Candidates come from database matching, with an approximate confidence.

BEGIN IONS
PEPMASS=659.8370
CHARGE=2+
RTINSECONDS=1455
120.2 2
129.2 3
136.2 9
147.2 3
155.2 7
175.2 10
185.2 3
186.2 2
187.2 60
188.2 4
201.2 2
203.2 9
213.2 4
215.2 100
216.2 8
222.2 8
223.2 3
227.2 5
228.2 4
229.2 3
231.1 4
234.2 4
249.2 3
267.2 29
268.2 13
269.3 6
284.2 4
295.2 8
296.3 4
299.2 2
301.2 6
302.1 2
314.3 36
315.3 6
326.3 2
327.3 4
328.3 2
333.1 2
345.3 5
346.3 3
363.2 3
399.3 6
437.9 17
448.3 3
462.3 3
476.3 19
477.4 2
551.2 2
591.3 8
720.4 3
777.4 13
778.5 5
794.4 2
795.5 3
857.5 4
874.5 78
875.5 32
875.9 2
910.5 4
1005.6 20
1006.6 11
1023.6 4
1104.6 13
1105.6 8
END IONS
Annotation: 175.2 is y1 +R; 476.3 is y4 +STI; 591.3 is y5 +D; 720.4 is y6 +E; 777.4 is y7 +G; 874.5 is y8 +P; 437.9 is y8++; 1005.6 is y9 +M; 1104.6 is y10 +V; 215.2 is b2 +TL; 314.3 is b3 +V; 857.5 is y8-NH3; 187.2 is a2; 477.4 is y4 isotope; 778.5 is y7 isotope; 875.5 is y8 isotope; 1006.6 is y9 isotope; 1105.6 is y10 isotope
First choice: TLVMPGEDSTIR
Reliability: 0.99
PTMs: none | Formula: C55H95N15O20S | Calculated mass: 1317.6599 Da | Precursor mass error: -0.3 ppm | Intensity explained: 66% | Bonds covered: 8 of 11 | Source protein: Elongation factor Tu (408328, A0A7M7R6B3) | Protein positions: 399-410 | Taxon: Apis mellifera | Residues whose order the peaks leave open: T1-L2, S9-I11

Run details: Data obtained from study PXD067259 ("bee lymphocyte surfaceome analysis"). The biological source of the sample is Apis mellifera. Recorded for this sample: material: hemocytes; extract: cell-surface tryptic shaving peptides. Digestion was done with trypsin. Tandem mass spectra were obtained on Orbitrap Exploris 240 by means of HCD fragmentation. The fragment scans are low resolution (about ±0.5 m/z).